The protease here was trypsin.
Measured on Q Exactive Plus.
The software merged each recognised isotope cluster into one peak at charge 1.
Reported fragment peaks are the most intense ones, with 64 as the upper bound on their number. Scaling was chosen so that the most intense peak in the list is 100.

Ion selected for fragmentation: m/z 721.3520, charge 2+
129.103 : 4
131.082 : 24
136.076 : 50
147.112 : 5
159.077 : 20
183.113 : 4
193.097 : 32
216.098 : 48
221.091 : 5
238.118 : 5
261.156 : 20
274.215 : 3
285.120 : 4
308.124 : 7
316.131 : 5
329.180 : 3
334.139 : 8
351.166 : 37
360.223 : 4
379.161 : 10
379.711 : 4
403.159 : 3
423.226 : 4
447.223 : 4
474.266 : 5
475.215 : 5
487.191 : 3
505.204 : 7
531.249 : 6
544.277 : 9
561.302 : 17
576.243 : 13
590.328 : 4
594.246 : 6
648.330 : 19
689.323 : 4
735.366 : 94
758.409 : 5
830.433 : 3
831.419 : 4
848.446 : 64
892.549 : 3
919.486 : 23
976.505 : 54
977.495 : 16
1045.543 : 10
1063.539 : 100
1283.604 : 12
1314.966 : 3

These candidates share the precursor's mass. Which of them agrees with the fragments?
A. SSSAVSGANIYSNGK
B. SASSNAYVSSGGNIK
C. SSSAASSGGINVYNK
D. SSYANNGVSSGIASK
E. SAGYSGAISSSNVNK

Result: E, SAGYSGAISSSNVNK.

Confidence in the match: very high
Ion assignments:
129.10,y1-H2O
131.08,a2
136.08,immonium Y
147.11,y1
159.08,b2
193.10,int. GY-CO
216.10,b3
221.09,int. GY
261.16,y2
308.12,int. GYS
329.18,int. SGAI
351.17,a4
360.22,y3
379.16,b4
474.27,y4
505.20,b6-H2O
544.28,y5-NH3
561.30,y5
576.24,b7-H2O
594.25,b7
648.33,y6
689.32,b8-H2O
735.37,y7
830.43,y8-H2O
831.42,y8-NH3
848.45,y8
919.49,y9
976.51,y10
1063.54,y11